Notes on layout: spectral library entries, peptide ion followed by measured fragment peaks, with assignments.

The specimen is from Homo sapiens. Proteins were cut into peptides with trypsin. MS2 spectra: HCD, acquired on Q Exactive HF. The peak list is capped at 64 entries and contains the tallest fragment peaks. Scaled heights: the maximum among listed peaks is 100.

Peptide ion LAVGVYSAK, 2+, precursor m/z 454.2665
[
69.071 | 3
70.066 | 15
72.082 | 30 imm. V
84.045 | 4
84.081 | 9 imm. K-NH3
86.097 | 100 imm. L/I
88.040 | 2
101.071 | 3
110.072 | 26
120.081 | 15
129.103 | 21 y1-H2O+
130.065 | 2
130.086 | 2 y1-NH3+
136.076 | 25 imm. Y
143.118 | 3
147.113 | 4 y1+
157.134 | 21 a2+
159.092 | 3
166.061 | 6
175.119 | 8
185.129 | 17 b2+
187.144 | 2
195.088 | 2
197.129 | 2
201.124 | 2 y2-NH3+
205.464 | 3
207.114 | 2
209.141 | 3
213.135 | 2
216.099 | 3
218.151 | 3 y2+
220.108 | 3
234.124 | 2
235.144 | 4
237.135 | 11
248.151 | 3
249.160 | 14
266.161 | 10
277.155 | 5
288.204 | 2
297.155 | 2
305.181 | 6 y3+
328.533 | 2
328.871 | 4
359.723 | 5
361.894 | 2
365.235 | 2
400.199 | 3
425.263 | 4
468.245 | 6 y4+
492.801 | 3
561.731 | 3
567.313 | 2 y5+
571.321 | 3
621.387 | 4
624.336 | 15 y6+
625.778 | 3
693.396 | 2
718.436 | 18
719.440 | 25
723.403 | 13 y7+
794.437 | 6 y8+
846.531 | 3
847.534 | 3
]
Reliability: firm

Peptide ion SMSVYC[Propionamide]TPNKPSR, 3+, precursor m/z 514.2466
[
110.072 | 45
115.087 | 9
120.081 | 49
129.103 | 100
130.087 | 37
136.076 | 57 imm. Y
143.082 | 92
143.118 | 13
145.097 | 18
147.113 | 60
158.093 | 11 y1-NH3+
159.113 | 30
173.092 | 9
173.129 | 22
175.119 | 41 y1+
187.108 | 17
191.085 | 65 a2+
195.076 | 18
197.129 | 12
205.458 | 14
207.113 | 90
212.103 | 21
215.139 | 10
219.080 | 22 b2+
223.155 | 10
225.099 | 14
234.146 | 15
235.108 | 17
251.151 | 13
267.114 | 12
272.172 | 23
312.179 | 13
353.191 | 15
359.208 | 18 y3+
369.225 | 11
373.120 | 11
396.207 | 11
396.710 | 32
404.250 | 13
412.893 | 10
470.241 | 13
487.246 | 15 y8++
504.759 | 12
505.268 | 12
567.313 | 20
568.781 | 39 y9++
618.315 | 9 y10++
618.839 | 20
621.331 | 24
623.271 | 11
646.302 | 14
655.392 | 20
661.829 | 24 y11++
698.396 | 67 y6+
704.370 | 11
705.371 | 17
767.316 | 12
785.404 | 12
791.398 | 15
792.407 | 53
799.443 | 34 y7+
880.418 | 16
973.497 | 32 y8+
1136.551 | 22 y9+
]
Reliability: good

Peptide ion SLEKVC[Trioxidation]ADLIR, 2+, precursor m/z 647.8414
[
101.071 | 9
102.055 | 18 imm. E
110.072 | 15
120.081 | 34
129.102 | 61
129.113 | 6 imm. R
130.086 | 6
136.076 | 20
137.010 | 5
141.102 | 4
143.118 | 11
147.113 | 10
158.093 | 5 y1-NH3+
159.113 | 5
169.061 | 6
173.129 | 72 a2+
175.119 | 100 y1+
175.136 | 6
187.072 | 6 internal-AD
200.140 | 5
201.123 | 33 b2+
205.457 | 9
205.477 | 7
215.139 | 5 internal-LE-CO
240.134 | 37 internal-EK-H2O
243.134 | 7 internal-LE
247.107 | 5
258.146 | 14 internal-EK
264.135 | 5
271.178 | 5 y2-NH3+
283.104 | 7
288.203 | 84 y2+
303.406 | 5
330.167 | 15 b3+
401.288 | 63 y3+
458.261 | 12 b4+
470.306 | 5
516.232 | 5
516.315 | 76 y4+
539.314 | 9 b5-H2O+
557.330 | 50 b5+
561.268 | 7
587.351 | 73 y5+
600.371 | 15
626.351 | 8
638.799 | 8
639.305 | 11
643.355 | 5
654.350 | 6
656.359 | 6
666.342 | 6
738.347 | 17 y6+
751.839 | 5
755.442 | 5
777.380 | 5
779.363 | 5 b7+
780.368 | 10
837.423 | 8
879.440 | 12
880.440 | 18
894.390 | 6 b8+
965.508 | 13 y8+
1076.533 | 5 y9-H2O+
1094.548 | 13 y9+
]
Reliability: good